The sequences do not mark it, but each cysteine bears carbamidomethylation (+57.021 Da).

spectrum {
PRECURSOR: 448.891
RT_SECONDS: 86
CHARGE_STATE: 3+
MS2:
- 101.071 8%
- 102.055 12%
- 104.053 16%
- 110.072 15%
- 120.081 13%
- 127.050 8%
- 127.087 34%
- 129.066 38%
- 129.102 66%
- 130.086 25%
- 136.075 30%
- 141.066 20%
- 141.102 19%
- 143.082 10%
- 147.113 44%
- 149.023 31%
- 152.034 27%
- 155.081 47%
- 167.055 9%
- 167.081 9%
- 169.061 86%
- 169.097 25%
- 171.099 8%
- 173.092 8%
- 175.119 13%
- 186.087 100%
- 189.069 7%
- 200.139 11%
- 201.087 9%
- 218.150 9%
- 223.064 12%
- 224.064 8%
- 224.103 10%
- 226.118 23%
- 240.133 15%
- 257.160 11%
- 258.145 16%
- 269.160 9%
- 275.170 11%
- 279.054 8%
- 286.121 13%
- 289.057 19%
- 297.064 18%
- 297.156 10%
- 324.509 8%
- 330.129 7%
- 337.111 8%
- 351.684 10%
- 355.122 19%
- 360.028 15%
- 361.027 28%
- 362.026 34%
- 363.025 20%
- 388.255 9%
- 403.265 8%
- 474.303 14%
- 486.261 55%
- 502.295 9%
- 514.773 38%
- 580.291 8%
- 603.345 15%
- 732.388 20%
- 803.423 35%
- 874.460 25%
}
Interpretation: GQMGPAAEEAKQK (prob. 99%)
Modified residues: none; Chemical formula: C55H93N17O20S; Bond coverage: 11 of 12; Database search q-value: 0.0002; Observed mass: 1343.651 Da; Residues whose order the peaks leave open: G1-Q2
Labelled peaks:
* 186.087 = b2
* 169.061 = b2-NH3
* 129.102 = y1-H2O
* 486.261 = y9^2
* 147.113 = y1
* 514.773 = y10^2
* 803.423 = y7
* 130.086 = y1-NH3
* 874.460 = y8
* 226.118 = internal-GPA
* 732.388 = y6
* 258.145 = y2-NH3
* 104.053 = Imm-M
* 240.133 = internal-PAA
* 603.345 = y5
* 474.303 = y4
* 286.121 = internal-MGP
* 102.055 = Imm-E
* 257.160 = y2-H2O
* 275.170 = y2
* 297.156 = internal-GPAA
* 580.291 = y11^2
* 101.071 = Imm-Q
* 403.265 = y3
* 330.129 = internal-AEE

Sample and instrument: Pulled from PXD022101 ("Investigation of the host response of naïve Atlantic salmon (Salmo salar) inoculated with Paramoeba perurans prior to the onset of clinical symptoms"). The sample comes from Salmo salar. Experimental condition: material: blood serum. The proteins had been digested by trypsin. The instrument in this experiment was Q Exactive; ions were fragmented by HCD.